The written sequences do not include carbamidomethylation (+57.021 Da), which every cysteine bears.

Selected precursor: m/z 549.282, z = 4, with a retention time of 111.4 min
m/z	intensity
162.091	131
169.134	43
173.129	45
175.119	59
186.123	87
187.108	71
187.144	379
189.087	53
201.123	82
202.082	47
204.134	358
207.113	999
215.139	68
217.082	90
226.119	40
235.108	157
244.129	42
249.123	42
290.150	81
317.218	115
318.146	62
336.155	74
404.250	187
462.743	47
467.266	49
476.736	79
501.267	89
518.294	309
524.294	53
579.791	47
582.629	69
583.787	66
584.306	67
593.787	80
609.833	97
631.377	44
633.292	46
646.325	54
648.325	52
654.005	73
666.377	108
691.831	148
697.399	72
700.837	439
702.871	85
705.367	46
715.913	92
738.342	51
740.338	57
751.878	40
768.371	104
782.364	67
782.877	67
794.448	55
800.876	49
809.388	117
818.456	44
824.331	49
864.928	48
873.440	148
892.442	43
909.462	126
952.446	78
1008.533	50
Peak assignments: {"204.134": "y(2) +GK", "317.218": "y(3) +L", "404.250": "y(4) +S", "518.294": "y(5) +N", "631.377": "y(6) +L", "909.462": "y(8) +DY", "1008.533": "y(9) +V", "751.878": "y(13)++", "809.388": "y(14)++ +D", "873.440": "y(15)++ +K", "582.629": "y(15)+++", "654.005": "y(17)+++ +TI", "235.108": "b(2) +SF", "336.155": "b(3) +T", "593.787": "b(10)++", "700.837": "b(12)++ +VD", "782.364": "b(13)++ +Y", "186.123": "y(2)-H2O", "187.108": "y(2)-NH3", "501.267": "y(5)-NH3", "892.442": "y(8)-NH3", "800.876": "y(14)-NH3++", "864.928": "y(15)-NH3++", "318.146": "b(3)-H2O", "691.831": "b(12)-H2O++", "207.113": "a(2)", "173.129": "int SL-CO", "187.144": "int TI-CO", "201.123": "int SL", "202.082": "int NS", "215.139": "int TI", "244.129": "int KD", "249.123": "int FT"}
Candidate: SFTIKDIEDHVDYLNSLGK
Confidence: 99%
Alternatives: none in contention
PTMs: none | Calculated mass: 2193.0954 Da | Explained intensity: 70% | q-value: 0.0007 | Specificity: one end was not made by the enzyme

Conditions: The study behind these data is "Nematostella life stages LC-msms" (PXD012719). The biological material was derived from Nematostella vectensis. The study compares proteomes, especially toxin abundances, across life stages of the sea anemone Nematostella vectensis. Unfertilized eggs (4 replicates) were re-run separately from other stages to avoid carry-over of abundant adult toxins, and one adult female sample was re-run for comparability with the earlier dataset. Enzymatic digestion was performed using trypsin. The instrument was Q Exactive, and the fragmentation method was HCD.